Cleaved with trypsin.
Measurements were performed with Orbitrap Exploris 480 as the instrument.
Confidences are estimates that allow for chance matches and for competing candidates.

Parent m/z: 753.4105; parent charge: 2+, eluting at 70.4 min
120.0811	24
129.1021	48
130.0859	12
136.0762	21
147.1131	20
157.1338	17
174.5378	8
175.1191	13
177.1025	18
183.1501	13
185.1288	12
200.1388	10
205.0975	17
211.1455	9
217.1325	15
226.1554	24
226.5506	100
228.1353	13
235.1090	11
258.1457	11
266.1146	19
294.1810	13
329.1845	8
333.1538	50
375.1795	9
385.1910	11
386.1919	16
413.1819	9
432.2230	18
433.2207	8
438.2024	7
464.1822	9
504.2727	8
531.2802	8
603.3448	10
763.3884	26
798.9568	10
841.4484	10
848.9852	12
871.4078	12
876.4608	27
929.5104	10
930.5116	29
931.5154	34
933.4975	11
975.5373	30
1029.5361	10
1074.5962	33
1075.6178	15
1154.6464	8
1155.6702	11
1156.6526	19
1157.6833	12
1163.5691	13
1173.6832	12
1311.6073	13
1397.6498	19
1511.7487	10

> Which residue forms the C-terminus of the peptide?
K (lysine).

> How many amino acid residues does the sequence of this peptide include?
Length: 14 residues.

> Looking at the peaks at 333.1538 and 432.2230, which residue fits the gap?
It works out to 99.0692, which fits valine (V) (residue mass 99.0684).

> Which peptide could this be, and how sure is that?
GFQVVVLC[Carbamidomethyl]GASLQK
Conf.: secure
Other candidates: -

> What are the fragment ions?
{"120.0811": "immonium F", "129.1021": "y1-H2O", "130.0859": "y1-NH3", "147.1131": "y1", "177.1025": "a2", "205.0975": "b2", "258.1457": "y2-NH3", "329.1845": "internal SLQ", "333.1538": "b3", "432.2230": "b4", "603.3448": "y6", "763.3884": "y7", "876.4608": "y8", "975.5373": "y9", "1074.5962": "y10", "1155.6702": "y11-H2O", "1156.6526": "y11-NH3", "1173.6832": "y11"}

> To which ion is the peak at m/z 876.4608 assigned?
Peak m/z 876.4608 -> y8: the last 8 residues (LCGASLQK), charge 1+.